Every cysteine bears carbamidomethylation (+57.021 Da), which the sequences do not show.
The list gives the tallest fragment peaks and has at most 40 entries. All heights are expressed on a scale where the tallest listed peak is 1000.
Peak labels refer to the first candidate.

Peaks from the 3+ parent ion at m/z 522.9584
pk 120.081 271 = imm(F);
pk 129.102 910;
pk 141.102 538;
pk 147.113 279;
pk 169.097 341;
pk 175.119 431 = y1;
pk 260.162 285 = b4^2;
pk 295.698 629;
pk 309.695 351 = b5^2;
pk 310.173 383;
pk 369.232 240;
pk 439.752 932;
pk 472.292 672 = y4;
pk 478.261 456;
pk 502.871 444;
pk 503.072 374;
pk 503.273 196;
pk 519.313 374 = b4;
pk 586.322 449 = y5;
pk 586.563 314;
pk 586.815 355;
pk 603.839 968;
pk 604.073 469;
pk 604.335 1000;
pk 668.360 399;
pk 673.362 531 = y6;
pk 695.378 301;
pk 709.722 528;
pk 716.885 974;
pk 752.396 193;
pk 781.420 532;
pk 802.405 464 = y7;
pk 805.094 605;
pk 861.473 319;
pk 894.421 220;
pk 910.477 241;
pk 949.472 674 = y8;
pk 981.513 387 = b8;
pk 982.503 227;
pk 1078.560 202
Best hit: KRPHVFESNPSIR
P(correct): 0.99
Mods: none
Theoretical neutral mass: 1565.8427 Da
Precursor mass error: +6.8 ppm
Stretches of unproven order: K1-H4, P10-I12

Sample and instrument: This one is from Homo sapiens. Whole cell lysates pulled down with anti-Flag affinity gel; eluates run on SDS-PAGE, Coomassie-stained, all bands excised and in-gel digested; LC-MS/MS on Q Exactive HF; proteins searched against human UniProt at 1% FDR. Conditions of this sample: material: cells; extract: anti-Flag immunoprecipitation. Peptides were generated by digestion with trypsin. Note that the data were acquired on Q Exactive HF with HCD fragmentation.